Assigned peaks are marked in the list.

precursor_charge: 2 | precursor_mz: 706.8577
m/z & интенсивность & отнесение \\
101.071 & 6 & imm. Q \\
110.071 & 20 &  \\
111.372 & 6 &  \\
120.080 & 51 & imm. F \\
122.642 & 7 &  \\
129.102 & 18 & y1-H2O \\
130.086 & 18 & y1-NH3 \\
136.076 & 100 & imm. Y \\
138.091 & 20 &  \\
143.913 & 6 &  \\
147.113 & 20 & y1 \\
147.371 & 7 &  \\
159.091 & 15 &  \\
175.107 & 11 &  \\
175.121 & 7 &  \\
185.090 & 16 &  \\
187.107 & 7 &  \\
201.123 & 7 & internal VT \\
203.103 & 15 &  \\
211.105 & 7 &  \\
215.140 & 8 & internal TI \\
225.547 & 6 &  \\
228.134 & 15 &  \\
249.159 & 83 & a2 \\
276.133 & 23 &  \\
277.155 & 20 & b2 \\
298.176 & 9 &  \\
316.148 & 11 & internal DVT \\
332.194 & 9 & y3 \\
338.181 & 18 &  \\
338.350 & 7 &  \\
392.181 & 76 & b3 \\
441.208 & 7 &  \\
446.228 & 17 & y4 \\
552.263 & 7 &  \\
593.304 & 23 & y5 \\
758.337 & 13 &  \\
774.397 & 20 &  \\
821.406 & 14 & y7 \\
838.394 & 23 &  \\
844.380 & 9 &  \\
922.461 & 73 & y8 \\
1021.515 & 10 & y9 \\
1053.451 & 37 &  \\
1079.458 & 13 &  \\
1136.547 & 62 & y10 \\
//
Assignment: LYDVTIDFNGQK
Assignment confidence: near certain
Elemental formula: C64H97N15O21
Explained intensity: 64%
Cleavages seen: 8 of 11
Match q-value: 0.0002
Organism: Flavobacterium johnsoniae
Neutral mass: 1411.701 Da
Order taken from the database: L1-Y2, I6-D7, G10-Q11

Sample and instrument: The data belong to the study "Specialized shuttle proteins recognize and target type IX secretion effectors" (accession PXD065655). Taxon: Flavobacterium johnsoniae. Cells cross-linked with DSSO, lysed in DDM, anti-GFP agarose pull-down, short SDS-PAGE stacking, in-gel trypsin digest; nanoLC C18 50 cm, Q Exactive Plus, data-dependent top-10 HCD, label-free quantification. The protease used was trypsin. What were the spectra measured on? Q Exactive Plus. Processing: isotope clusters collapsed and converted to charge 1; other peaks left as measured.